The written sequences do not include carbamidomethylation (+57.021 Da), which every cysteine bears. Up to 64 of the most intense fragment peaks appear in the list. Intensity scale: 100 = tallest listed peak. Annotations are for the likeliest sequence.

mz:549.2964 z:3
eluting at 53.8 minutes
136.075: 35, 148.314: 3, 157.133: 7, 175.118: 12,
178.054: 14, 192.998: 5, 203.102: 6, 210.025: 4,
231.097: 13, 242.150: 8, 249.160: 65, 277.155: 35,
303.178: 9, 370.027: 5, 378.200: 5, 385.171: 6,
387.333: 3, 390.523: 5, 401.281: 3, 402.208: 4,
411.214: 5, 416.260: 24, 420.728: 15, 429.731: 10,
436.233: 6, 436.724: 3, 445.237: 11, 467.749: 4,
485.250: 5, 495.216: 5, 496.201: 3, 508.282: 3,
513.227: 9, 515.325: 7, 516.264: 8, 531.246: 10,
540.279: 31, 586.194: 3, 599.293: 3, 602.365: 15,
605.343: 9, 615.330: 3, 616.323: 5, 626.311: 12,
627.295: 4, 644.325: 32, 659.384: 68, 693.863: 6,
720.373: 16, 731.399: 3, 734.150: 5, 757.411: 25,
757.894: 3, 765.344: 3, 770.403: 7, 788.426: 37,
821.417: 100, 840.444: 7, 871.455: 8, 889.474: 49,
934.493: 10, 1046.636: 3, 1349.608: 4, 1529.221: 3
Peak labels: 175.118 = y1 +R, 303.178 = y2 +Q, 416.260 = y3 +L, 515.325 = y4 +V, 602.365 = y5 +S, 659.384 = y6 +G, 788.426 = y7 +E, 889.474 = y8 +T, 445.237 = y8^2+, 242.150 = b2 +IQ, 531.246 = b5 +DSS, 644.325 = b6 +L, 757.411 = b7 +I, 770.403 = y7-H2O, 871.455 = y8-H2O, 436.233 = y8-H2O^2+, 436.724 = y8-NH3^2+, 693.863 = y13-H2O^2+, 757.894 = y14-H2O^2+, 513.227 = b5-H2O, 626.311 = b6-H2O, 627.295 = b6-NH3, 840.444 = b8-H2O, 203.102 = TE-CO internal, 231.097 = TE internal
Top candidate: IQDSSLITEGSVLQR (confident, 99%)
Formula: C69H120N20O26 | Precursor error: -0.5 ppm | Explained intensity: 46% | Bond coverage: 11 of 14 | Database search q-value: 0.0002 | Measured neutral mass: 1644.867 Da | Order not fixed by the main ion series: I1-Q2, D3-S5

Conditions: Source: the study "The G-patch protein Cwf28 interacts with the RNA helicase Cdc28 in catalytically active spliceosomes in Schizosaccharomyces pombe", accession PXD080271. The analysed material came from Schizosaccharomyces pombe. Conditions of this sample: strain: h- cwf28-TAP::KanMX4; genotype: Cwf28 C-terminally TAP-tagged; material: tandem affinity purification eluate from cells; treatment: bait: Cwf28-TAP; medium: YE + 5S, 32 °C; extract: tandem affinity purification, tryptic digest. The peptides come from proteins digested with trypsin. Instrument: LTQ Orbitrap Elite (fragmentation by HCD).